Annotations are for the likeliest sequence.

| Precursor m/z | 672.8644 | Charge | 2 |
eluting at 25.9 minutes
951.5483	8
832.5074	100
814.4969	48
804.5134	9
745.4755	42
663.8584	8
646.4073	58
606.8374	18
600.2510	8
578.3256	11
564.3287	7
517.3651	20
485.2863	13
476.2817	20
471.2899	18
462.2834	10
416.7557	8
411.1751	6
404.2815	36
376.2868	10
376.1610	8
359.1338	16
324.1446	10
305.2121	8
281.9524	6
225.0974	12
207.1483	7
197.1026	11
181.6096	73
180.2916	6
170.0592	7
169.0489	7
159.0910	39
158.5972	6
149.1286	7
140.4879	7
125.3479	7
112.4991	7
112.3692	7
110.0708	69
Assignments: {"y3 +WGN": 376.1610, "y5 +SH": 600.2510, "b1 +(+304.21)-V": 404.2815, "b2 +I": 517.3651, "b3 +E": 646.4073, "b4 +V": 745.4755, "b5 +S": 832.5074, "b6 2+ +H": 485.2863, "b7 2+ +W": 578.3256, "b8 2+ +G": 606.8374, "y3-NH3": 359.1338, "b5-H2O": 814.4969, "b6-H2O": 951.5483, "b6-H2O 2+": 476.2817, "a1": 376.2868, "a5": 804.5134, "precursor-H2O 2+": 663.8584, "int SH-CO": 197.1026, "int SH": 225.0974, "int HW": 324.1446, "int SHW": 411.1751, "imm(H)": 110.0708, "imm(W)": 159.0910, "intact tag": 305.2121}
Interpretation: (+304.21)-VIEVSHWGN [99%]
PTMs: a TMTpro tag on the N-terminus
Chemical formula: C55[13C]7H94N14[15N]2O17
Monoisotopic mass: 1343.7158 Da
Cleavages seen: 8 of 8
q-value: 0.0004
Source protein: Dolichyl-diphosphooligosaccharide--protein glycosyltransferase subunit 1 (RPN1, P04843)
Location: 233-241
Observed mass: 1343.714 Da
Residues whose order the peaks leave open: none

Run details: The sample derives from Homo sapiens. Experimental condition: material: Merkel cell carcinoma cells. Protein cleavage by trypsin. Fragmentation by HCD; spectra measured on Orbitrap Eclipse.